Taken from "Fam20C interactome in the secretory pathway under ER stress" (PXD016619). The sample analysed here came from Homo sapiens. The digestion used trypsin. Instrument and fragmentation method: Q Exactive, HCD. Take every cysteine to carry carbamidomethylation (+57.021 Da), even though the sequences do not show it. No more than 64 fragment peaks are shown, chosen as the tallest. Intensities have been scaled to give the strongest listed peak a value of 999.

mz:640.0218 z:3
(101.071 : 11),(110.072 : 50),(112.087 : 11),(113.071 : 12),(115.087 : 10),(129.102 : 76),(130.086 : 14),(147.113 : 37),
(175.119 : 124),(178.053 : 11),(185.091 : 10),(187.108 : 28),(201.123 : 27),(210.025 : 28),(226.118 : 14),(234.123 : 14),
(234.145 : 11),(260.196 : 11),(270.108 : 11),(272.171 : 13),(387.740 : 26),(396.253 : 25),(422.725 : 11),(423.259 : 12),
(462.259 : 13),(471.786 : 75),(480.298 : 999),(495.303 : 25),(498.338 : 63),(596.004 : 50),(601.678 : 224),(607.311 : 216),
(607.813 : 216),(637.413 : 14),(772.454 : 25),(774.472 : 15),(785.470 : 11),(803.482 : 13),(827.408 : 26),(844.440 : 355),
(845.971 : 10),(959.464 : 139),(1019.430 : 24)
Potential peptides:
  DPGALRPHDPAHRPLLR - 0.90
Formula: C84H136N30O22 | Monoisotopic mass: 1917.0445 Da | Bond coverage: 7 of 16 | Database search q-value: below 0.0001
Fragment assignments:
y8++: 480.298
b8+: 844.440
y16+++: 601.678
b9+: 959.464
y1+: 175.119
y8-NH3++: 471.786
y4+: 498.338
Imm-H: 110.072
y6-NH3++: 387.740
b8-NH3+: 827.408
y6++: 396.253
PGALR internal: 495.303
y6-NH3+: 774.472
PGA internal: 226.118
y5-NH3+: 637.413
PAHR internal: 462.259
y7-NH3++: 423.259
b8++: 422.725
Imm-R-NH3: 112.087
b3+: 270.108
a2+: 185.091